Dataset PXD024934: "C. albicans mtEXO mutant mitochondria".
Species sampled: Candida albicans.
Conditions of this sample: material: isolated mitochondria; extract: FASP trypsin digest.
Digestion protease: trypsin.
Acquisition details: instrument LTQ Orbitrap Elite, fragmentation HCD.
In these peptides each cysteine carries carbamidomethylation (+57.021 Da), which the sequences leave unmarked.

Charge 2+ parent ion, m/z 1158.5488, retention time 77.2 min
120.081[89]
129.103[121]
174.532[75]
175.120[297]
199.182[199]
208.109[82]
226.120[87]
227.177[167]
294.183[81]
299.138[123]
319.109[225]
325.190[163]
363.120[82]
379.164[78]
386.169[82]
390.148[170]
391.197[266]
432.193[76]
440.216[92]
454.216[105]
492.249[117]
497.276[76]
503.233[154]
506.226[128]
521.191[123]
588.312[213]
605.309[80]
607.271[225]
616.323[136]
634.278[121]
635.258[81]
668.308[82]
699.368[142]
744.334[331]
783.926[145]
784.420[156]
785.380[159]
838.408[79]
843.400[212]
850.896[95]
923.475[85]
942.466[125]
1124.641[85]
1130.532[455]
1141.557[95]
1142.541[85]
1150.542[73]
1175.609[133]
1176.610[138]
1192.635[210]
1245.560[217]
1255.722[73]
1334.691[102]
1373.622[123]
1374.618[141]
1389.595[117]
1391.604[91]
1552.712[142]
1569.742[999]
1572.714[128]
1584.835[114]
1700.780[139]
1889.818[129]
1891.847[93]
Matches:
  LIASCAMPVQN[+0.9840]GMVVHTDSER (prob. 99%)
Formula: C95H158N28O33S3 | Monoisotopic mass: 2315.0708 Da | Neutral mass: 2315.083 Da | Stretches of unproven order: A3-A6, P8-V9, G12-M13, S19-E20
Annotation:
1569.74  y14
1130.53  y10
744.33  y6
175.12  y1
391.20  y3
607.27  y5
319.11  internal-ASC
1245.56  y11
843.40  y7
199.18  a2
390.15  internal-ASCA
227.18  b2
325.19  internal-PVQ
785.38  y14^2
1552.71  y14-NH3
1374.62  b13
1700.78  y15
616.32  b6
506.23  y4
942.47  y8
1373.62  y12
850.90  y15^2
440.22  internal-PVQN[+0.9840]
363.12  internal-CAM
432.19  internal-IASC